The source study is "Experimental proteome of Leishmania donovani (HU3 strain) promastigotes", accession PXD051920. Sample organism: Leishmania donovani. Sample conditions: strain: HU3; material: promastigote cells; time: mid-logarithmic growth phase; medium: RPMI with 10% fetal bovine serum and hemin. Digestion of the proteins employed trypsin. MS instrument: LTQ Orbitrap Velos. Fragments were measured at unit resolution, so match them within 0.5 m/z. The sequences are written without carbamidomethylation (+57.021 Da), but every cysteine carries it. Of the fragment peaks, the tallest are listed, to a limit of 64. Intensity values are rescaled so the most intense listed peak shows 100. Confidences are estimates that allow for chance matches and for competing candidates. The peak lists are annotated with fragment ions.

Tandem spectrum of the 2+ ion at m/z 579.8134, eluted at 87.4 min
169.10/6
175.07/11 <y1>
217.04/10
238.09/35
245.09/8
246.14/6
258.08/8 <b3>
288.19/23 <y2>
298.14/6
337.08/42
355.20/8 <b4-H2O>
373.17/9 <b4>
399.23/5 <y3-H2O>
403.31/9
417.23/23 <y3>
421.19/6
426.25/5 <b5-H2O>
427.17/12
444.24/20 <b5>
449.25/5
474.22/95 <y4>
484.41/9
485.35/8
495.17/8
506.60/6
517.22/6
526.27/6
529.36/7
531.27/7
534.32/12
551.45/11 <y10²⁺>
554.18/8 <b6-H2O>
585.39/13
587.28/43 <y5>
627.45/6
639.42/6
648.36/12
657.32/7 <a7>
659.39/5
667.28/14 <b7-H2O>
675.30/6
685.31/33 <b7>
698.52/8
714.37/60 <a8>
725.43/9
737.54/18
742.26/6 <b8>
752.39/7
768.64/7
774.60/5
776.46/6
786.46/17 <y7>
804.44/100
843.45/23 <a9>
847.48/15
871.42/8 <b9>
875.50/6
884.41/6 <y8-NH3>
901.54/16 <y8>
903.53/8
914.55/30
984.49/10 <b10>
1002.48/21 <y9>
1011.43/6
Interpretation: GVTDAQLGELR 0.99
Precursor mass error: +7.1 ppm; Explained intensity: 50%; Bond coverage: 10 of 10; Protein match: Adenylosuccinate lyase (ASL, A7LBL3); Residues: 84-94; Organism: Leishmania donovani